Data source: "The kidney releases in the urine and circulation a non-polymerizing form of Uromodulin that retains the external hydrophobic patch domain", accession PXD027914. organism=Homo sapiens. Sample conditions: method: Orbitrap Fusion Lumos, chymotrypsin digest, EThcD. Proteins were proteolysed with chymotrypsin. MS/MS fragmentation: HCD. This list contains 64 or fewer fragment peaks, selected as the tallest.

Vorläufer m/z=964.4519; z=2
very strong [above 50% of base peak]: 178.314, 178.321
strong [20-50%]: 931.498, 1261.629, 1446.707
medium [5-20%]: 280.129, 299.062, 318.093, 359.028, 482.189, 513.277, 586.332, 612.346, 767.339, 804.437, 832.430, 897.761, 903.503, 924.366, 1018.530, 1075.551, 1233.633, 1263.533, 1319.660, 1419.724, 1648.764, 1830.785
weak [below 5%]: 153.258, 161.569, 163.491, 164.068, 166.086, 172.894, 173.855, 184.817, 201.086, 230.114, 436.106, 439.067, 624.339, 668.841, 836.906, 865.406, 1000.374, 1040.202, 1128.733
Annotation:
y(1) +F 166.086
y(2) +N 280.129
y(4) +SD 482.189
b(2) +AE 201.086
b(5) +VGR 513.277
b(6) +V 612.346
b(8) +GY 832.430
b(9) +V 931.498
b(10) +S 1018.530
b(11) +G 1075.551
b(12) +W 1261.629
b(14) +GQ 1446.707
b(16) +SD 1648.764
a(8) 804.437
a(9) 903.503
a(12) 1233.633
Peptide candidates:
1) AEVGRVGYVSGWGQSDNF 99%
PTMs: none
Chemical formula: C85H122N24O28
Monoisotopic mass: 1926.8860 Da
Share of listed intensity explained: 41%
Bonds covered: 11 of 17
Observed mass: 1926.889 Da
Order not shown by the fragments: A1-E2, V3-R5, G7-Y8, G13-Q14, S15-D16